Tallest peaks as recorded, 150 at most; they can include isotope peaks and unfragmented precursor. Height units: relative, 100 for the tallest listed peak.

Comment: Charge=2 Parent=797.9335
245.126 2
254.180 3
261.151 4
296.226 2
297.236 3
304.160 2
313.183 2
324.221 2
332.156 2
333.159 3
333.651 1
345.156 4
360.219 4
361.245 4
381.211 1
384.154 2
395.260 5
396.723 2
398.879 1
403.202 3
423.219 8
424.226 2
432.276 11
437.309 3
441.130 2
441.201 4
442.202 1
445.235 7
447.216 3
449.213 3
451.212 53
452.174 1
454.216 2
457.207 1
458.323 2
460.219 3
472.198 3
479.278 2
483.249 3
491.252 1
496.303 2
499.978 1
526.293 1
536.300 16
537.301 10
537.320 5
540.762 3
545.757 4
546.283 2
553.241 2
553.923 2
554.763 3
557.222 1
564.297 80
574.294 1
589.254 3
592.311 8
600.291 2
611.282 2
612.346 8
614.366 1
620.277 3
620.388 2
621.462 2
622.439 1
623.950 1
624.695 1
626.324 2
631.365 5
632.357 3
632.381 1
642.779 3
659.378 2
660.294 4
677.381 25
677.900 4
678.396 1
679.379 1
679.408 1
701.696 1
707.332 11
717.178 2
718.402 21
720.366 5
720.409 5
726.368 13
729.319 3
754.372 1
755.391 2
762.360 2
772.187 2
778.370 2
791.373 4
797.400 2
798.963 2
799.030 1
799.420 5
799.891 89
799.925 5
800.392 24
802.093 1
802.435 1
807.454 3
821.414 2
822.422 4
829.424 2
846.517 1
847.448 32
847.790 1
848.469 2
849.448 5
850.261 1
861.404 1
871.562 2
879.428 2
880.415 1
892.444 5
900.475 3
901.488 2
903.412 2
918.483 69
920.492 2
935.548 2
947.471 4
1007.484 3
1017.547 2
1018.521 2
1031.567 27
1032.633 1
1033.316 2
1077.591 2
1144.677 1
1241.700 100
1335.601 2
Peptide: (pyro)-QELPLLAESAQATLK (0.99)
Mods: cyclisation to pyroglutamate on the N-terminus
Chemical formula: C71H119N17O24
Calculated mass: 1593.8614 Da
Precursor error: -5.6 ppm
Share of listed intensity explained: 57%
Bonds covered: 10 of 14
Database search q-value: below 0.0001
Observed mass: 1593.852 Da
Stretches of unproven order: Q1-E2, A10-Q11, T13-K15
Annotated peaks: 361.245: y3, 432.276: y4, 631.365: y6, 718.402: y7, 847.448: y8, 918.483: y9, 1031.567: y10, 1241.700: y12, 677.900: y13^2+, 451.212: b4, 564.297: b5, 677.381: b6, 829.424: y8-18, 900.475: y9-18, 612.346: y12-18^2+, 546.283: b5-18, 659.378: b6-18, 947.471: b9-17, 423.219: a4, 536.300: a5, 395.260: int PLLA, 437.309: int LPLL, 424.226: a4 13C, 537.301: a5 13C, 678.396: y13^2+ 13C

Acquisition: Digestion of the proteins employed trypsin.